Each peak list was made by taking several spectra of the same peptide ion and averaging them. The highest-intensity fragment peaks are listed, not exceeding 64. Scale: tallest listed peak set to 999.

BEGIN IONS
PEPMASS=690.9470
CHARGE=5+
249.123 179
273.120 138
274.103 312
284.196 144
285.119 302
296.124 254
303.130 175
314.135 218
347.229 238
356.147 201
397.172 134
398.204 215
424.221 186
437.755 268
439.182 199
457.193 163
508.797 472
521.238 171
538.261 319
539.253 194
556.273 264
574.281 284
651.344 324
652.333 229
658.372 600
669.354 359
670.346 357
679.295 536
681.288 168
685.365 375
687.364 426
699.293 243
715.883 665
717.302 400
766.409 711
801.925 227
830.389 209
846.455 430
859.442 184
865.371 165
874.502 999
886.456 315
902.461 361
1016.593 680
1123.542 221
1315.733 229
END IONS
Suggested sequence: NSTLSALMPSETSSQISNATN[Deamidated]GIEPPRGYVSIK
ID confidence: 0.90
Close rivals: nothing close
Molecular formula: C146H240N40O54S; Explained intensity: 52%; Bonds covered: 10 of 32; Taxon: Escherichia coli
Annotated peaks: 273.120 (SNA internal); 274.103 (TN[Deamidated]G internal); 285.119 (b3-H2O+); 296.124 (PSE-H2O internal); 303.130 (b3+); 314.135 (PSE internal); 347.229 (y3+); 398.204 (b4-H2O+); 508.797 (y9++); 556.273 (b6-H2O+); 574.281 (b6+); 658.372 (y12++); 669.354 (b7-H2O+); 670.346 (b7-NH3+); 687.364 (b7+); 715.883 (y13++); 766.409 (y14++); 801.925 (y15++); 902.461 (y17++); 1016.593 (y9+); 1315.733 (y12+)

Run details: Derived from Escherichia coli. Dissociation method: HCD.